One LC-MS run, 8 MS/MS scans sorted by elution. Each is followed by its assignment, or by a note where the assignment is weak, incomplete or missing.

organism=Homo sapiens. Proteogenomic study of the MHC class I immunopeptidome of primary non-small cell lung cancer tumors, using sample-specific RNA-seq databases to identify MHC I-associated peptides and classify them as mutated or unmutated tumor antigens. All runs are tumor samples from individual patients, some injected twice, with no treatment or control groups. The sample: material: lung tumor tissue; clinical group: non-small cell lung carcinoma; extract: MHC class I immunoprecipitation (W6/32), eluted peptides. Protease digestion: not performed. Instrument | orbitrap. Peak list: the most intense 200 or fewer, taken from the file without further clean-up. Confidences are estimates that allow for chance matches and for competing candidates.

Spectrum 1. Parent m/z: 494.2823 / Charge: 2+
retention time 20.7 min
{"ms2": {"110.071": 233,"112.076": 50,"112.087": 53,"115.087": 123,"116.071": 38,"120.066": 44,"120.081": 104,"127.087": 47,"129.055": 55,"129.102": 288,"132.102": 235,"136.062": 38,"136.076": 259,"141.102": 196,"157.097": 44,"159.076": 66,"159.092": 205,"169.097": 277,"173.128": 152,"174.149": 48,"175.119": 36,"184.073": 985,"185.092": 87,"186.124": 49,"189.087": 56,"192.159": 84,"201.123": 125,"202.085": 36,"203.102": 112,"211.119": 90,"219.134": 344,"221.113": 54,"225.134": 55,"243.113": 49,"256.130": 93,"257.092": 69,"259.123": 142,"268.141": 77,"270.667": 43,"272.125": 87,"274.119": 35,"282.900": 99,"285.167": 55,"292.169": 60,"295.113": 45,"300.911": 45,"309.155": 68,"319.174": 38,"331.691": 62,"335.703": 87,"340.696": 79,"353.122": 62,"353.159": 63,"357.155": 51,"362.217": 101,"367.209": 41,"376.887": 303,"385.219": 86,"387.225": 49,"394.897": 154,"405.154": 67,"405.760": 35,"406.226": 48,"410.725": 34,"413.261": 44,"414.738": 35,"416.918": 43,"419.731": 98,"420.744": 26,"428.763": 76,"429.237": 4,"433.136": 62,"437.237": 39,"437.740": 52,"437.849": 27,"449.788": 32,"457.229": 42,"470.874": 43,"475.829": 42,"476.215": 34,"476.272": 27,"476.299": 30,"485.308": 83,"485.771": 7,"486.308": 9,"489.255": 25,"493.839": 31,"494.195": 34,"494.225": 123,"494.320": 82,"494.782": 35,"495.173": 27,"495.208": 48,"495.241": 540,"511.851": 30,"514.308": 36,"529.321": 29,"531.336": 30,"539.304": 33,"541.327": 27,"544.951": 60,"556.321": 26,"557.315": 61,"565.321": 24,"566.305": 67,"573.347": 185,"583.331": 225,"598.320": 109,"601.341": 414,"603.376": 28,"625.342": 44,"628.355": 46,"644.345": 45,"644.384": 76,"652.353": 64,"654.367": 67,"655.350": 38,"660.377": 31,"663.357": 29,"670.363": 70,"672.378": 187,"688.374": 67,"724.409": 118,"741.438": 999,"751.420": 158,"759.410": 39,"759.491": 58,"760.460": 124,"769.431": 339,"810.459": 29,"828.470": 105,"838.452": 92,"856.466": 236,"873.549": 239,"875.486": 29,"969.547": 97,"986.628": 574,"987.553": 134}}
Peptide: QRKTSPASL [fairly high]
Modifications: none
Monoisotopic mass: 986.5509 Da
Precursor error: -0.9 ppm
Bonds covered: 6 of 8
Protein: Chromosome alignment-maintaining phosphoprotein 1 (CHAMP1, Q96JM3)
Measured neutral mass: 986.550 Da
Peak identities:
  741.438 a7
  601.341 b5
  219.134 y2
  769.431 b7
  856.466 b8
  132.102 y1
  583.331 b5-H2O
  573.347 a5
  751.420 b7-H2O
  987.553 precursor
  201.123 y2-H2O
  828.470 a8
  419.731 b8-H2O²⁺
  256.130 internal-SPA
  838.452 b8-H2O
  385.219 b7²⁺
  340.696 b6-H2O²⁺
  268.141 b2-NH3
  292.169 b5-H2O²⁺
  285.167 b2
  112.087 imm R-NH3
  387.225 y4
  413.261 b3
  514.308 b4
  485.771 precursor-NH3²⁺

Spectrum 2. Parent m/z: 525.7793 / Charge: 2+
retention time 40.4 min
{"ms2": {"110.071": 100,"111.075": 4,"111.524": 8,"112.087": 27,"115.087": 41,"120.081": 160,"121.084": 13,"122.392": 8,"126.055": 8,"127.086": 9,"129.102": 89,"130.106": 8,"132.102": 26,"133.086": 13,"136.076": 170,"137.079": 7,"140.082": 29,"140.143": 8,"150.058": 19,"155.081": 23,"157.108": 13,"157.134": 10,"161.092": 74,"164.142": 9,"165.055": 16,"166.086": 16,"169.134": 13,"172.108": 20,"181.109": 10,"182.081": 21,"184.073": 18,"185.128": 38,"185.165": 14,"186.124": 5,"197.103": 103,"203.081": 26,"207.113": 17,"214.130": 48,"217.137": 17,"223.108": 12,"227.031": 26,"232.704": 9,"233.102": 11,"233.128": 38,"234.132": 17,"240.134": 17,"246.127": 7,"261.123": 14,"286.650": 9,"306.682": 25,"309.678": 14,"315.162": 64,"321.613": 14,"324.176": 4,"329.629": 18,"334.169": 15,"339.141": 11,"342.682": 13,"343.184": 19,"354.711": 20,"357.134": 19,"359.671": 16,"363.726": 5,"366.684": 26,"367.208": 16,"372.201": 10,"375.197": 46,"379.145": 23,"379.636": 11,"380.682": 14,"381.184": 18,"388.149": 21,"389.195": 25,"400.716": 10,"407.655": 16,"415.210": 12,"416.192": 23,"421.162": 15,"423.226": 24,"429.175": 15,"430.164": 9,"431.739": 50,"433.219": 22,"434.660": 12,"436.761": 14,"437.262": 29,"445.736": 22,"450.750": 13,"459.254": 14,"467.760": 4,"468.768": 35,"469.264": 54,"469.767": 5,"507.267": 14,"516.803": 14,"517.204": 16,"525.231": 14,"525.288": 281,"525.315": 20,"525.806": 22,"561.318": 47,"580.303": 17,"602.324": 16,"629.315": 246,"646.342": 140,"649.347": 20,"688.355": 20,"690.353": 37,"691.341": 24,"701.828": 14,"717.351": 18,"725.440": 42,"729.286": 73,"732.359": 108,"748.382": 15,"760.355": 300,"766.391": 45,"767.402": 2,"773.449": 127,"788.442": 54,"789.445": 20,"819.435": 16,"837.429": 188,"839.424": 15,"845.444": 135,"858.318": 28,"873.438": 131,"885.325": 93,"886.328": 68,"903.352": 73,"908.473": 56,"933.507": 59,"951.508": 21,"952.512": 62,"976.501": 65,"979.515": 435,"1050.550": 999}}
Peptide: GRFERMLAA [fairly high]
Modifications: none
Monoisotopic mass: 1049.5440 Da
Precursor error: +0.0 ppm
Bonds covered: 5 of 8
Protein: Thymidine phosphorylase (TYMP, P19971)
Measured neutral mass: 1049.544 Da
Peak identities:
  1050.550 precursor
  760.355 b6-NH3
  629.315 b5-NH3
  837.429 y7
  120.081 imm F
  646.342 b5
  873.438 b7-NH3
  197.103 b2-NH3
  161.092 y2
  976.501 y8-NH3
  315.162 b5-NH3²⁺
  214.130 b2
  561.318 y5
  112.087 imm R-NH3
  389.195 b6²⁺
  433.219 internal-RFE
  445.736 b7²⁺
  343.184 b3-H2O
  380.682 b6-NH3²⁺
  121.084 imm F iso1
  415.210 internal-RFE-H2O

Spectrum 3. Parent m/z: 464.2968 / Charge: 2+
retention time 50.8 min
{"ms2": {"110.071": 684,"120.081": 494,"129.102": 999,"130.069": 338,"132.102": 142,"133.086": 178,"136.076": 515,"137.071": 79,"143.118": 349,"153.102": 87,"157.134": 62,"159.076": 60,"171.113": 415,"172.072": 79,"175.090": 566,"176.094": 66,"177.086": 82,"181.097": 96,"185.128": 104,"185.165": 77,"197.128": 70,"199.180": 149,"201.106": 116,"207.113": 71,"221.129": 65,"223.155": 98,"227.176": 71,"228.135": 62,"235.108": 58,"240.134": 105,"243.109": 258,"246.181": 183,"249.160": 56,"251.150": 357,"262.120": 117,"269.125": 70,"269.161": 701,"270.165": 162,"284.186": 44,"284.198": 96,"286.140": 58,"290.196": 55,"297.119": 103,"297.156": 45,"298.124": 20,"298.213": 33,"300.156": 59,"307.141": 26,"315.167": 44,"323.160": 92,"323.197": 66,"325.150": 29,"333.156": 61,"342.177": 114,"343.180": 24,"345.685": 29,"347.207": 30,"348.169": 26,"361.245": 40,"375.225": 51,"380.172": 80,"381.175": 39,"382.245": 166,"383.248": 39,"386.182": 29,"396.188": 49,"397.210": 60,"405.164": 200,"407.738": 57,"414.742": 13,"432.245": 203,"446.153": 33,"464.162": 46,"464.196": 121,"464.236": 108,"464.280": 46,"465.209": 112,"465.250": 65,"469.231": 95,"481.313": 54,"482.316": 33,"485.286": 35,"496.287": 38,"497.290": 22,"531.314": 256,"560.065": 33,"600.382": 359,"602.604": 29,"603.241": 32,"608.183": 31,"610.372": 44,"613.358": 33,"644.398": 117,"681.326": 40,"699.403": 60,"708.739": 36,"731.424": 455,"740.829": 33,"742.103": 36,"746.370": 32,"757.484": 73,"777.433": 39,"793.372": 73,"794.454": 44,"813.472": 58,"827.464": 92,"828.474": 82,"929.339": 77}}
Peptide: VALLVGEKV [fairly high]
Modifications: none
Monoisotopic mass: 926.5801 Da
Precursor error: -1.1 ppm
Bonds covered: 6 of 8
Protein: Splicing factor C9orf78 (C9orf78, Q9NZ63)
Measured neutral mass: 926.579 Da
Peak identities:
  171.113 b2
  143.118 a2
  531.314 y5
  432.245 y4
  246.181 y2
  644.398 y6
  284.198 b3
  153.102 b2-H2O
  757.484 y7
  375.225 y3

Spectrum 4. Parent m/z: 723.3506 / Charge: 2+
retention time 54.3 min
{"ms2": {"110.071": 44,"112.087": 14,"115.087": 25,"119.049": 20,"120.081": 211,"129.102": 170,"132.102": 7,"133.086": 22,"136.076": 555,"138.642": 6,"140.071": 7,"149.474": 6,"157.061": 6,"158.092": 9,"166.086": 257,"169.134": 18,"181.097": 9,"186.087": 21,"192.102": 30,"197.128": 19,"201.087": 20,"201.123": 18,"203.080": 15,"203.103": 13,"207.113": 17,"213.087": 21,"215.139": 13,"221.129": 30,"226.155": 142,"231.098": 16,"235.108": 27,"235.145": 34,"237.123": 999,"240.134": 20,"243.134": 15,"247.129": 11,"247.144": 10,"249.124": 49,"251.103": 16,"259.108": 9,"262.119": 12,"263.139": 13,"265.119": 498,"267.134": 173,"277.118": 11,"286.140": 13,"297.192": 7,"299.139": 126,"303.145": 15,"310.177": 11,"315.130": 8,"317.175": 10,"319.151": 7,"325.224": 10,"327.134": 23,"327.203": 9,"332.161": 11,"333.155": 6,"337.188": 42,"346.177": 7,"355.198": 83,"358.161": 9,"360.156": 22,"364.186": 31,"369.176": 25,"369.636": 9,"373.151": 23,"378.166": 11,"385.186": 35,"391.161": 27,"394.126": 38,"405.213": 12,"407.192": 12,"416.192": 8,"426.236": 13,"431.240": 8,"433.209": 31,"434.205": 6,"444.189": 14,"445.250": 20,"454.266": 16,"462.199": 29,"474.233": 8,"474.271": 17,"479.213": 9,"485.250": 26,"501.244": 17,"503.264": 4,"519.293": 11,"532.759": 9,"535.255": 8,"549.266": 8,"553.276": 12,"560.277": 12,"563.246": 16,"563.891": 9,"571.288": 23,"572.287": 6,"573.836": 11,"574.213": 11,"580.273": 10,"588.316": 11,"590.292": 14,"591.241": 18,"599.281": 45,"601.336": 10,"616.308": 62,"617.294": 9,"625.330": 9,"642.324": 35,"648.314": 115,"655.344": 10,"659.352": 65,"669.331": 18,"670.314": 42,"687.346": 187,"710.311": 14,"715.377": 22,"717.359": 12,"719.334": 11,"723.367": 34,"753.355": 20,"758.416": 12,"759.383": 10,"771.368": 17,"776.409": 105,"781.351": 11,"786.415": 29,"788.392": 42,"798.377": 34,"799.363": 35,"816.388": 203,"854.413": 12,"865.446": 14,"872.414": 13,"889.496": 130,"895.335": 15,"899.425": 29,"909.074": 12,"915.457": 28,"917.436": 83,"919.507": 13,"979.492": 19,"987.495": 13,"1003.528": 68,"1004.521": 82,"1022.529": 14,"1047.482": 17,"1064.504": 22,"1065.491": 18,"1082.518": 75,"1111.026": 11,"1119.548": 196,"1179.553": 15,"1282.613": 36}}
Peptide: TYVPKEFNAETF [fairly high]
Modifications: none
Monoisotopic mass: 1444.6874 Da
Precursor error: -0.6 ppm
Bonds covered: 6 of 11
Protein: Albumin (ALB, P02768)
Measured neutral mass: 1444.687 Da
Peak identities:
  237.123 a2
  136.076 imm Y
  265.119 b2
  166.086 y1
  120.081 imm F
  687.346 internal-PKEFNA
  267.134 y2
  226.155 internal-PK
  355.198 internal-PKE
  1082.518 y9
  616.308 internal-PKEFN
  249.124 y2-H2O
  337.188 internal-PKE-H2O
  235.145 internal-YV-CO
  364.186 b3
  462.199 internal-EFNA
  391.161 internal-EFN
  373.151 internal-EFN-H2O
  1064.504 y9-H2O
  186.087 internal-NA
  213.087 internal-ET-H2O
  201.087 internal-AE
  197.128 internal-VP
  979.492 b8
  1065.491 y9-NH3
  169.134 internal-VP-CO
  563.246 y5-H2O
  454.266 internal-VPKE
  231.098 internal-ET
  590.292 b10²⁺
  865.446 b7
  710.311 y6-H2O
  203.103 internal-ET-CO
  263.139 internal-YV
  262.119 internal-FN
  405.213 internal-KEF
  378.166 y3-H2O
  277.118 internal-EF
  325.224 internal-VPK
  532.759 y9-H2O²⁺
  259.108 internal-EF-H2O
  158.092 internal-NA-CO
  315.130 internal-NAE
  346.177 b3-H2O
  333.155 internal-FNA
Probably mixed in: YYDDLKYRYF (2+), giving b2 327.134, y3 485.250, y4 648.314, y5 776.409, y6 889.496, y7 1004.521, y8 1119.548, y9 1282.613

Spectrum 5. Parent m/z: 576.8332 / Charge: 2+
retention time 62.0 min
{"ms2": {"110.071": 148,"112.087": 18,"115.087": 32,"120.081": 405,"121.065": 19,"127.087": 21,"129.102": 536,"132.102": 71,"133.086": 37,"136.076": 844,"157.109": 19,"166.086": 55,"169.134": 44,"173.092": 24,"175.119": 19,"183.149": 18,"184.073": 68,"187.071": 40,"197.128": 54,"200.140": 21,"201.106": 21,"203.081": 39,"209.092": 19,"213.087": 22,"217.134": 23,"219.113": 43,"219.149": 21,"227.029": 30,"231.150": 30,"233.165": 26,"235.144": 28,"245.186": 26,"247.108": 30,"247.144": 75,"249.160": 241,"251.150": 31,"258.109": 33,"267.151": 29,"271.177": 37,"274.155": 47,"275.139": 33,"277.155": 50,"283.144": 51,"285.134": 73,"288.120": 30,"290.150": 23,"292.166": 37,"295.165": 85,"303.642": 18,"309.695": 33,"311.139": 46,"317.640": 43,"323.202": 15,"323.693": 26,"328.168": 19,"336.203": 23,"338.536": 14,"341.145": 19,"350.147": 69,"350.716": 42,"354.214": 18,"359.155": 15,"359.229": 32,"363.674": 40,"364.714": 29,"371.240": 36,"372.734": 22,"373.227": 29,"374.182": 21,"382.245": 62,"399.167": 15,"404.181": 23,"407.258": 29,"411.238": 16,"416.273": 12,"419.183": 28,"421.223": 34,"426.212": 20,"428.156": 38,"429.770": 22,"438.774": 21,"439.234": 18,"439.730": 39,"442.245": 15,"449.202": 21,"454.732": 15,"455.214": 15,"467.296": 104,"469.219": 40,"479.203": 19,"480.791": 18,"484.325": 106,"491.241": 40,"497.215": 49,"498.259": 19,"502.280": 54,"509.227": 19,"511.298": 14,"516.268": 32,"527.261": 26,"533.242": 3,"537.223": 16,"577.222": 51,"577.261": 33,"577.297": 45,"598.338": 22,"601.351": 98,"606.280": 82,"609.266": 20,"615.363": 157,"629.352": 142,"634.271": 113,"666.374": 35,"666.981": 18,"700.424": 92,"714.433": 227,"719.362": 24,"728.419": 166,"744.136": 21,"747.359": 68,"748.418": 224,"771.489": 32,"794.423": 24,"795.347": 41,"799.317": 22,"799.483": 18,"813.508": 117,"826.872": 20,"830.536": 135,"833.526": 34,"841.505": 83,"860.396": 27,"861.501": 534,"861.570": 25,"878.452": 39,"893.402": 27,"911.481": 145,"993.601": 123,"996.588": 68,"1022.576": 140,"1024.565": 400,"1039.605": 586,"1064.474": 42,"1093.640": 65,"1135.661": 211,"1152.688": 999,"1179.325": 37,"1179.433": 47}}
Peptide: none found
Measured neutral mass: 1151.652 Da

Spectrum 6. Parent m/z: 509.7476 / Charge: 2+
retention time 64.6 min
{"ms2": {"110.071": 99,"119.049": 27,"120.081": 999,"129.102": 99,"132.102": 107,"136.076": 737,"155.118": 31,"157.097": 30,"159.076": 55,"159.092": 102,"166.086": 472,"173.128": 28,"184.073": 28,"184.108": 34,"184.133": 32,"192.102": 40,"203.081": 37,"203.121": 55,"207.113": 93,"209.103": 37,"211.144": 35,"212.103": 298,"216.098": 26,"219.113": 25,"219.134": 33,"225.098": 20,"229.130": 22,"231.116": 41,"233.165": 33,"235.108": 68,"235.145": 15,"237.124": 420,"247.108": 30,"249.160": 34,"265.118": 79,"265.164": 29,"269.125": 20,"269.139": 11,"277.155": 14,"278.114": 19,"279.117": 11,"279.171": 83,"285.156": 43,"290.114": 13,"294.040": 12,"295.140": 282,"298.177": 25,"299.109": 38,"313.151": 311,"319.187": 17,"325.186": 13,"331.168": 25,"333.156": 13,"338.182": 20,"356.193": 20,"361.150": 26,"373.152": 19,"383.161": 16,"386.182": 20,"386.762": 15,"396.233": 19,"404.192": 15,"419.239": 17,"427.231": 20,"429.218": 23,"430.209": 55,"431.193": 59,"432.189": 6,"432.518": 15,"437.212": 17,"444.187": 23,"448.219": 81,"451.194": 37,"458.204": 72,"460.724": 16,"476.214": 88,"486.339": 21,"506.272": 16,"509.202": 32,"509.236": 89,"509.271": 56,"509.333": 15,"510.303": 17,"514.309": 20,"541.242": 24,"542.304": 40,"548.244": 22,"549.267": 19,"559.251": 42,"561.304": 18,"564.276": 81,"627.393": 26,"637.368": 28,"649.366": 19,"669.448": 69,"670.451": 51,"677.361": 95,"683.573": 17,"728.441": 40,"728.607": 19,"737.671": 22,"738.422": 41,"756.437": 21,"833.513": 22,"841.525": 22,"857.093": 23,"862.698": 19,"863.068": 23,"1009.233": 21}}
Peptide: unknown
Measured neutral mass: 1017.481 Da

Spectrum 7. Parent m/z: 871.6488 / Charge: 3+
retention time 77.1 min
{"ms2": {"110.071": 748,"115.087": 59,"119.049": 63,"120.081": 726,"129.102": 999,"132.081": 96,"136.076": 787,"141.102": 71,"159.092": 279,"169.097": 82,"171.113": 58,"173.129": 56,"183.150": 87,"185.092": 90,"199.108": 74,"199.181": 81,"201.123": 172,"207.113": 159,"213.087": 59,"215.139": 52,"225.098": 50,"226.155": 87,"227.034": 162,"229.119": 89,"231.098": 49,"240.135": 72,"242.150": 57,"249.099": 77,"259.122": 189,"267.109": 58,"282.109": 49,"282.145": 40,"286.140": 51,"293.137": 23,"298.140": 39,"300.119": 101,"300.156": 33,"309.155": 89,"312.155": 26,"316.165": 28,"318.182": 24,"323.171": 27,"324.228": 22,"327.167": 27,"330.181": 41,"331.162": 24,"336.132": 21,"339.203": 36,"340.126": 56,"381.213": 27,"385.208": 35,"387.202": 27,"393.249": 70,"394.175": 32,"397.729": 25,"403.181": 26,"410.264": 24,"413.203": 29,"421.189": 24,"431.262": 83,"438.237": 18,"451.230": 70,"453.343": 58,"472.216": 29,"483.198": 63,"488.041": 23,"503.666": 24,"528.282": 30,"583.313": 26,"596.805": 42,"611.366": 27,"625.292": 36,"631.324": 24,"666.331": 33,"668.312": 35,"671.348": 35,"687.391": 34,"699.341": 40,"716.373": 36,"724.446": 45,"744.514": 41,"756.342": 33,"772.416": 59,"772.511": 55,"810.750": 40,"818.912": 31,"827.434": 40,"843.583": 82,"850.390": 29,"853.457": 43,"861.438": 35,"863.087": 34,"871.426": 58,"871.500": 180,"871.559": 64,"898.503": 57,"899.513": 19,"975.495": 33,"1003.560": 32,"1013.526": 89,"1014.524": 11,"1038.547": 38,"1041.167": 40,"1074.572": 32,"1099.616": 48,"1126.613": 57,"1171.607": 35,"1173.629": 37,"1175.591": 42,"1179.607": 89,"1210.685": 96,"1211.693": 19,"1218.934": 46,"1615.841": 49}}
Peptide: unidentified
Measured neutral mass: 2611.925 Da

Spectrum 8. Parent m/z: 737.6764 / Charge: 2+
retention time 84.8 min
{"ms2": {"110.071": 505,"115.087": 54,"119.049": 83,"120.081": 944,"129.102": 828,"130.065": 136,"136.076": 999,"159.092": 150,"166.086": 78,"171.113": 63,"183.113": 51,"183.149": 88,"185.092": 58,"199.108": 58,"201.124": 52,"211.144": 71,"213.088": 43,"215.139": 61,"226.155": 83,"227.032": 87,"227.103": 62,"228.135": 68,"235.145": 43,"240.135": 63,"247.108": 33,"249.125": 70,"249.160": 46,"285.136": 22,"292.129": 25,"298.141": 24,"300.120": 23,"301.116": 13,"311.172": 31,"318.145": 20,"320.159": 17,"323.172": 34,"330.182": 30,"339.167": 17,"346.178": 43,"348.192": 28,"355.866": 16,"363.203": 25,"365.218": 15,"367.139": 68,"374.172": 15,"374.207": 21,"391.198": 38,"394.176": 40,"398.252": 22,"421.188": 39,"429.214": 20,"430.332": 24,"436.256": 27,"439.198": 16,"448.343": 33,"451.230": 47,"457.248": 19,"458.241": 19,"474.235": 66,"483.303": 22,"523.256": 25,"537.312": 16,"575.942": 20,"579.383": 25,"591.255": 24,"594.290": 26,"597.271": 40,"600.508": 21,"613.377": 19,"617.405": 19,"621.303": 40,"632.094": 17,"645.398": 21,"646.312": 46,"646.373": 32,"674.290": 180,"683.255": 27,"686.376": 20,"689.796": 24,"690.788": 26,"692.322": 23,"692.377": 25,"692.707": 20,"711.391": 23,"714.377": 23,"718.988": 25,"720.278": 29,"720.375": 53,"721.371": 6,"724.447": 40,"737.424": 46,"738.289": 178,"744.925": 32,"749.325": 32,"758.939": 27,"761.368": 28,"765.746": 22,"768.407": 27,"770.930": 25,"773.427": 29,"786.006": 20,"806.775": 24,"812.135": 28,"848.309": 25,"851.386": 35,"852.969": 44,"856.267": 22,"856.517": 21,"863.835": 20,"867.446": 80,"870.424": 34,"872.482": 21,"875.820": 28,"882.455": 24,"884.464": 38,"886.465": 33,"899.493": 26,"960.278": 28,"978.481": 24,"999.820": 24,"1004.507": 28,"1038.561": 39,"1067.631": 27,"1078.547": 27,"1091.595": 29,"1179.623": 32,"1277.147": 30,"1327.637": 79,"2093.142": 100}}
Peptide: no peptide assigned
Measured neutral mass: 1473.338 Da